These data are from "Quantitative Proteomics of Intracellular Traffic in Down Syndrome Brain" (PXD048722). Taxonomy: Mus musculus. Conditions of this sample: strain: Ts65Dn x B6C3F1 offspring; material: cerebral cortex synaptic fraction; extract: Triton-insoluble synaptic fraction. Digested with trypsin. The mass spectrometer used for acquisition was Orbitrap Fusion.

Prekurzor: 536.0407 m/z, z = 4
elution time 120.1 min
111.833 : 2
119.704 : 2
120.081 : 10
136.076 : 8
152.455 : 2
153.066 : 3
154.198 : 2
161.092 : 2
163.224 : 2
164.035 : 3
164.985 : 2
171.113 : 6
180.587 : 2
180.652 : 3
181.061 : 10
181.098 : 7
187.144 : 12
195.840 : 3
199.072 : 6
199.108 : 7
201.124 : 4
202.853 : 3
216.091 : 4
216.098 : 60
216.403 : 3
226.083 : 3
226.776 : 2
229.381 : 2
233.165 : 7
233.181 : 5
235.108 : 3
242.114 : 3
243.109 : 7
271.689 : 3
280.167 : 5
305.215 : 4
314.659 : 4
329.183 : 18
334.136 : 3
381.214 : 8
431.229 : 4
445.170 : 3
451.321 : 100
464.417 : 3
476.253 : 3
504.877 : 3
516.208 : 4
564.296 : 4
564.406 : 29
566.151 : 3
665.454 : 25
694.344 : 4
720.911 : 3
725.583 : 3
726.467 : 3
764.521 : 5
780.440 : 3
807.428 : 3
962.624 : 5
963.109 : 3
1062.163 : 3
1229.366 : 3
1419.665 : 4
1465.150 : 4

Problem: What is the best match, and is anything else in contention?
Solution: SQIFSTASDNQPTVTIK[TMTpro]
Confidence: confident

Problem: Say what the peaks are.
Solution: y1+ (451.321); y2+ (564.406); y3+ (665.454); y4+ (764.521); y6+ (962.624); b2+ (216.098); b3+ (329.183); b4+ (476.253); b2-NH3+ (199.072); int(PT-CO) (171.113); int(PT-H2O) (181.098); int(PT) (199.108); int(TV) (201.124); int(FS) (235.108); int(NQ) (243.109); int(SDNQ) (445.170); F immonium (120.081); intact tag (305.215)

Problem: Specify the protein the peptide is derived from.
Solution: Endoplasmic reticulum chaperone BiP (Hspa5, P20029), residues 449 to 465.

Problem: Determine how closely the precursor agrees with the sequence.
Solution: Using the theoretical m/z of 536.0407, one obtains an error of 0.0 ppm.

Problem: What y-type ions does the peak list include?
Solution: y1, y2, y3, y4 and y6.